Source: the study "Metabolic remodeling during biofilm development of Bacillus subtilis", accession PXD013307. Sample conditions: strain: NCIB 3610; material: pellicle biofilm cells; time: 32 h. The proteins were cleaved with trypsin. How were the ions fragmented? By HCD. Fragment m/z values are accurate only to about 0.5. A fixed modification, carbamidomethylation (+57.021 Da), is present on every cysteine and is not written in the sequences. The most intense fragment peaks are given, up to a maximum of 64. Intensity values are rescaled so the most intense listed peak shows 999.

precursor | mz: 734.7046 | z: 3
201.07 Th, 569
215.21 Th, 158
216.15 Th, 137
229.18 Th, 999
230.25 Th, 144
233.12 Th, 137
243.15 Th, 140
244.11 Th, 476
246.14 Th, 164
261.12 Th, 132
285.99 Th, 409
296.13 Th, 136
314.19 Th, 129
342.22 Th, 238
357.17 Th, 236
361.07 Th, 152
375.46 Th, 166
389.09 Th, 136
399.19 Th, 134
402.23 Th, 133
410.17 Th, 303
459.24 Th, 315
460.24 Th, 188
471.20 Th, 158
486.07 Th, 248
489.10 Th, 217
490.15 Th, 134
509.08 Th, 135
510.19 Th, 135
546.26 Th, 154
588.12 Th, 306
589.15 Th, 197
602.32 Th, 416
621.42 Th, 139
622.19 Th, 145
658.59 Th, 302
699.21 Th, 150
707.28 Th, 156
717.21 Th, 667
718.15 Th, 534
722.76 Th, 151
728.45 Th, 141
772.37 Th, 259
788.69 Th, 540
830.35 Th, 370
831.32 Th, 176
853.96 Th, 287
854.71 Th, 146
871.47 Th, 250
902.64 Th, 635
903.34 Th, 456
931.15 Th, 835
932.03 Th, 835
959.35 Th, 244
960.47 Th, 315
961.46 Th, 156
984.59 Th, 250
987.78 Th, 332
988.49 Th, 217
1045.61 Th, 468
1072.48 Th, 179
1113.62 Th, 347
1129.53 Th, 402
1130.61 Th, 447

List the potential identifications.
1. IDLGPMMEWGLEIEEGRVK (confidence 99%)

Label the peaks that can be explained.
a2 = 201.07 | b2 = 229.18 | y2 = 246.14 | a3 or b6++ = 314.19 | b3 = 342.22 | b4 = 399.19 | y3 = 402.23 | y4 = 459.24 | y5 = 588.12 | y15+++ = 602.32 | b11++ = 622.19 | y11++ = 658.59 | y6-H2O = 699.21 | y6 = 717.21 | y12++ = 722.76 | y13++ = 788.69 | y7 = 830.35 | y7 isotope = 831.32 | y14++ = 853.96 | y15++ = 902.64 | y16++ = 931.15 | y8 = 959.35 | y17++ = 987.78 | y9 = 1072.48 | y10 = 1129.53 | b10 = 1130.61

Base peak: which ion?
It is b2 at m/z 229.18: the first 2 residues (ID), charge 1+.

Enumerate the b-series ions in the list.
b2, b3, b4, b10 and b11.

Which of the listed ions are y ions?
y2, y3, y4, y5, y6, y7, y8, y9, y10, y11, y12, y13, y14, y15, y16 and y17.

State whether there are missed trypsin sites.
The sequence shows 1: after R17.